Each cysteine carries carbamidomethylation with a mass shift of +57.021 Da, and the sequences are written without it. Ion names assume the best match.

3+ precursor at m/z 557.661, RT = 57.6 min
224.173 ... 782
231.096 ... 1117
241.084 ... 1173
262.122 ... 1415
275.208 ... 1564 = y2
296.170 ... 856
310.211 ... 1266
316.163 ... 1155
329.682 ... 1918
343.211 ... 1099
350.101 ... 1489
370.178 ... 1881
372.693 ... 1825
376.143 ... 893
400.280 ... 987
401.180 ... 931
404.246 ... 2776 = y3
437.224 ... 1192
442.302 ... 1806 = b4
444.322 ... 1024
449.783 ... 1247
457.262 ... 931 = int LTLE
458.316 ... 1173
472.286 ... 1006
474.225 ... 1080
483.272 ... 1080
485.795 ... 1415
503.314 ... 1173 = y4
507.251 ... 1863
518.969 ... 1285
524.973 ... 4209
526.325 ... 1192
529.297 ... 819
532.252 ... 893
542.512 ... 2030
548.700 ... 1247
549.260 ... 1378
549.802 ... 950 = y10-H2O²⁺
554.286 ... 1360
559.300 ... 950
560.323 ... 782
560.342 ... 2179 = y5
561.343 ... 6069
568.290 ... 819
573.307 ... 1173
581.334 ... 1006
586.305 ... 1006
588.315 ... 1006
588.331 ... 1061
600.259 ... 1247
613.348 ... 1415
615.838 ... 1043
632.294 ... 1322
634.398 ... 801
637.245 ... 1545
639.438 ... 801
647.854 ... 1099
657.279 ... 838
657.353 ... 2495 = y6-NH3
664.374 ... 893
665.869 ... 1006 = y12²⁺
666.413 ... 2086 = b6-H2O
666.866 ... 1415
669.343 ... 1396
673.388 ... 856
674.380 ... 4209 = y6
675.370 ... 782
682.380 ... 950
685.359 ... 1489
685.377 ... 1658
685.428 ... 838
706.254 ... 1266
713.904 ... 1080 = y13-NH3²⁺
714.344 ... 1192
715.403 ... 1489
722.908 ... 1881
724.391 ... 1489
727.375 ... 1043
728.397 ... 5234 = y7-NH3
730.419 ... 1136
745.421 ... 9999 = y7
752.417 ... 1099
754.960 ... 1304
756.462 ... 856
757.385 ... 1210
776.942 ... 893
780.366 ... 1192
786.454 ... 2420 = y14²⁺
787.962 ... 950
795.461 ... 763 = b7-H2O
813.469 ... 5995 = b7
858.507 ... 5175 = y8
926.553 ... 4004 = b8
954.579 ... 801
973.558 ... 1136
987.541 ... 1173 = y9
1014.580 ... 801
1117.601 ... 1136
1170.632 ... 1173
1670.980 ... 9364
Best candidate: VKLTLEEIANGVEKK (very strong)
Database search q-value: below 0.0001
Organism: Flavobacterium johnsoniae
Residues whose order the peaks leave open: K2-L3, L5-E6

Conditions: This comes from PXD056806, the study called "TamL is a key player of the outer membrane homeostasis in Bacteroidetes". Sample organism: Flavobacterium johnsoniae. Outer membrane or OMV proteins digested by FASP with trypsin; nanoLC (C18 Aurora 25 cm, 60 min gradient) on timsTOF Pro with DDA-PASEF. The sample: medium: CYE medium. The proteins underwent trypsin digestion. Run on timsTOF Pro.